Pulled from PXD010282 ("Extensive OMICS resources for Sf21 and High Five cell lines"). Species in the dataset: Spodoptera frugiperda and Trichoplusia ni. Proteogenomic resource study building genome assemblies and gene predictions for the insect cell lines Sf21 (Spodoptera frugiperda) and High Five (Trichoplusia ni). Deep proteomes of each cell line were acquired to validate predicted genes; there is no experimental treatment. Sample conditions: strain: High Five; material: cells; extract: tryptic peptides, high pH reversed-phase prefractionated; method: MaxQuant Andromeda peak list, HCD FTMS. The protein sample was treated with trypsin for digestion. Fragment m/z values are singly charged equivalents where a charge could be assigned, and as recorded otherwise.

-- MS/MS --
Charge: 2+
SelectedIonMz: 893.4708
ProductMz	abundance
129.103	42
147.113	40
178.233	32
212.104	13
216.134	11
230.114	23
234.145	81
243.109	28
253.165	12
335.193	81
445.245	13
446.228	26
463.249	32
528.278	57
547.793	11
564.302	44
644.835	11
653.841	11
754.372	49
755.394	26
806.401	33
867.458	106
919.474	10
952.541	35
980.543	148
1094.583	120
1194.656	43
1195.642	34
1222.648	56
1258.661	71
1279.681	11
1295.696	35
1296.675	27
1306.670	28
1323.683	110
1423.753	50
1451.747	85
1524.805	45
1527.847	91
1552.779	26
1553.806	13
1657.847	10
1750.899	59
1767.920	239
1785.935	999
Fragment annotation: 147.113 -> y1 +K, 234.145 -> y2 +S, 335.193 -> y3 +T, 463.249 -> y4 +Q, 564.302 -> y5 +T, 806.401 -> y7 +NQ, 919.474 -> y8 +I, 1258.661 -> y11 +PEI, 1527.847 -> y13 +LR, 528.278 -> b4, 754.372 -> b6 +PE, 867.458 -> b7 +I, 980.543 -> b8 +I, 1094.583 -> b9 +N, 547.793 -> b9^2, 1222.648 -> b10 +Q, 1323.683 -> b11 +T, 1451.747 -> b12 +Q, 1552.779 -> b13 +T, 129.103 -> y1-H2O, 216.134 -> y2-H2O, 445.245 -> y4-H2O, 446.228 -> y4-NH3, 1306.670 -> b11-NH3, 653.841 -> b11-NH3^2, 952.541 -> a8, 1295.696 -> a11, 1423.753 -> a12, 1524.805 -> a13, 1785.935 -> precursor, 212.104 -> int. QT-H2O, 230.114 -> int. QT, 243.109 -> int. NQ
Candidate sequences:
1. EELRPEIINQTQTSK - 99%
Modified residues: none
Error: +0.1 ppm
Explained intensity: 83%
Bond coverage: 11 of 14
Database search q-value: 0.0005
Protein: Small ribosomal subunit protein RACK1 (LOC118272196, A0A2H1WAA4)
Position in protein: 268-282
Protein's organism: Spodoptera frugiperda
Cleavage: one end was not made by the enzyme
Order not shown by the fragments: L3-R4, P5-E6